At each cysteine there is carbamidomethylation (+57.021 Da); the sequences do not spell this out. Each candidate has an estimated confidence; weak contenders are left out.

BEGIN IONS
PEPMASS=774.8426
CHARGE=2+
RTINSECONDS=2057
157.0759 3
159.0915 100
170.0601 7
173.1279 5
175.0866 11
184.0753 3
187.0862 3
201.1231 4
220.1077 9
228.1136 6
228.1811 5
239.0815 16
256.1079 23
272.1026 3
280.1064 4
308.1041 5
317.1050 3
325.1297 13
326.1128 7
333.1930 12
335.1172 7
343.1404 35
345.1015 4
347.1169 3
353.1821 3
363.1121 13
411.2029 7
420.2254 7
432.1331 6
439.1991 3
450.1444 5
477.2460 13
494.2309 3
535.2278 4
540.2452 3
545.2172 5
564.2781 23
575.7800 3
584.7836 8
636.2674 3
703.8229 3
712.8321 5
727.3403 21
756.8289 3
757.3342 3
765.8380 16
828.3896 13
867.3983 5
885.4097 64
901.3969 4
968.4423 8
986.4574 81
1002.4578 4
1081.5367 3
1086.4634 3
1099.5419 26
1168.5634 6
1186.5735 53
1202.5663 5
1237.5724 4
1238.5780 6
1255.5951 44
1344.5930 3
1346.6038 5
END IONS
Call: W(+15.99)CSLTGTYSGSWK
Confidence in the match: very likely
Modifications: oxidation on W1
Mass error: -0.5 ppm
Backbone bonds with an ion: 11 of 12
Measured neutral mass: 1547.671 Da
Order taken from the database: W12-K13
Assigned peaks: 159.0915 -> immonium W | 173.1279 -> int SL-CO | 175.0866 -> a1 | 201.1231 -> int SL | 333.1930 -> y2 | 335.1172 -> a2 | 345.1015 -> b2-H2O | 363.1121 -> b2 | 420.2254 -> y3 | 432.1331 -> b3-H2O | 450.1444 -> b3 | 477.2460 -> y4 | 545.2172 -> b4-H2O | 564.2781 -> y5 | 584.7836 -> y11-H2O^2+ | 727.3403 -> y6 | 765.8380 -> precursor-H2O^2+ | 828.3896 -> y7 | 867.3983 -> y8-H2O | 885.4097 -> y8 | 968.4423 -> y9-H2O | 986.4574 -> y9 | 1081.5367 -> y10-H2O | 1099.5419 -> y10 | 1168.5634 -> y11-H2O | 1186.5735 -> y11 | 1346.6038 -> y12

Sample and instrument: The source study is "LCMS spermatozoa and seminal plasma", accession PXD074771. The sample is from Equus caballus. The sample: material: spermatozoa (semen pellet). Digestion was done with trypsin. Fragmentation was carried out by HCD, with Q Exactive HF as the instrument.